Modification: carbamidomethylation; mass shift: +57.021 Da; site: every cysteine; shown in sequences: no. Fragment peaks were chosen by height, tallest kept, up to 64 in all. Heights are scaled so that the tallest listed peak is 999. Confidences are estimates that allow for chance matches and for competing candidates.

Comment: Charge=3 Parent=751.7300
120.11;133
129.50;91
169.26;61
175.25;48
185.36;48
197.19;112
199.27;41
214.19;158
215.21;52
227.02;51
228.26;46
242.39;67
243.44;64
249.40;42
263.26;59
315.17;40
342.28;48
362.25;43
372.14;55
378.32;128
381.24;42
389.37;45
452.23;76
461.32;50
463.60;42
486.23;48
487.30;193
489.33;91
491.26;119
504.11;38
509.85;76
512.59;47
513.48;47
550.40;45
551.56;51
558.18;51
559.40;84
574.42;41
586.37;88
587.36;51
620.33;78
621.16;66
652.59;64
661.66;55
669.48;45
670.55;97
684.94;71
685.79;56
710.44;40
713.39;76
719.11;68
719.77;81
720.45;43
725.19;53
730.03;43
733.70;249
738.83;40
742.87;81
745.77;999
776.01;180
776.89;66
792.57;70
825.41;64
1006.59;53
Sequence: QLFDVVIVQADKPNFFTDR with an M+1 precursor
Assignment confidence: 0.90
Modifications: none | Molecular formula: C104H158N26O30 | Monoisotopic mass: 2251.1637 Da | Explained intensity: 39% | Protein: 5'-nucleotidase domain containing 2 (Nt5dc2, A0A2I3BR81) | Protein positions: 322-340 | Precursor neutral mass: 2252.168 Da (M+1 peak) | Stretches of unproven order: Q1-F3, V8-D18
What each peak is: 175.25 [y1] | 719.77 [y12^2+] | 776.01 [y13^2+] | 825.41 [y14^2+] | 389.37 [b3] | 504.11 [b4] | 372.14 [b3-NH3] | 486.23 [b4-H2O] | 487.30 [b4-NH3] | 586.37 [b5-NH3] | 214.19 [a2] | 745.77 [p-H2O^3+] | 120.11 [F immonium]

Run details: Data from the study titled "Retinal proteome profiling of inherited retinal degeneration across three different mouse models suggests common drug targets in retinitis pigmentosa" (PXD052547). Species: Mus musculus. Experimental condition: material: retina; genotype: RhoP23H/WT heterozygous; health: retinitis pigmentosa model (autosomal dominant). The protein sample was treated with trypsin for digestion. Mass spectrometer: Orbitrap Fusion Lumos. Fragmentation method: HCD. Fragment m/z values are accurate only to about 0.5.